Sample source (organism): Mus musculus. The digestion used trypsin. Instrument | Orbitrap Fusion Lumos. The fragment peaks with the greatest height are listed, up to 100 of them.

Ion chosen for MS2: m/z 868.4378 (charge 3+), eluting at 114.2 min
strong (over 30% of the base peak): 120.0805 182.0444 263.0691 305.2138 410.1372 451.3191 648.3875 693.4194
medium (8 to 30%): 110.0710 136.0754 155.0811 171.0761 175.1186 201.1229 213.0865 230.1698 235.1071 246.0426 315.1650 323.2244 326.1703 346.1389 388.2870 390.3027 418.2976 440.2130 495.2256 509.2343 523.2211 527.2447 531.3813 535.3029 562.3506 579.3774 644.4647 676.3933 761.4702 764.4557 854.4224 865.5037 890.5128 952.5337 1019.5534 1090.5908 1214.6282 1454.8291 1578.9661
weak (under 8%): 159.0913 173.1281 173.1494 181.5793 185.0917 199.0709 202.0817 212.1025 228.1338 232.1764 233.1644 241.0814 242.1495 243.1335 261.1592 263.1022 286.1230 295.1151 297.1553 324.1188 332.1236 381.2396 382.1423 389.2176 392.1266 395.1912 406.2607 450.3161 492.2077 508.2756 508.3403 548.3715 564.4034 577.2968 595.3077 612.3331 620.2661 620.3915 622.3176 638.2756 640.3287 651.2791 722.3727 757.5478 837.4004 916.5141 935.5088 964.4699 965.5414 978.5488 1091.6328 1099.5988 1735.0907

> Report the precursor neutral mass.
The value is 2602.292 Da, the product of (m/z − 1.00728) and 3.

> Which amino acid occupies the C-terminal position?
Residue: lysine (K).

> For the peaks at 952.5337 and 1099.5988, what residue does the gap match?
The interval measures 147.0651 and matches phenylalanine (F), residue mass 147.0684.

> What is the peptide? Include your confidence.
{"DM[Oxidation]FLQPDLNSLVDFSTANQK[TMTpro]": 0.99}

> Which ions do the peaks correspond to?
263.0691: b2; 451.3191: y1; 410.1372: b3; 120.0805: immonium F; 305.2138: cleaved tag; 693.4194: y3; 579.3774: y2; 764.4557: y4; 523.2211: b4; 440.2130: internal PDLN; 326.1703: internal PDL; 562.3506: y2-NH3; 676.3933: y3-NH3; 315.1650: internal LNS; 527.2447: internal PDLNS; 865.5037: y5; 952.5337: y6; 1214.6282: y8; 346.1389: b3-CH4SO; 495.2256: a4; 392.1266: b3-H2O; 1099.5988: y7; 297.1553: internal LNS-H2O; 651.2791: b5; 640.3287: internal PDLNSL; 389.2176: internal FLQ; 199.0709: b2-CH4SO; 382.1423: a3; 935.5088: y6-NH3

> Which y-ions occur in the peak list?
y1, y2, y3, y4, y5, y6, y7 and y8.

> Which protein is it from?
Myb-binding protein 1A (Mybbp1a, Q7TPV4), residues 410 to 429.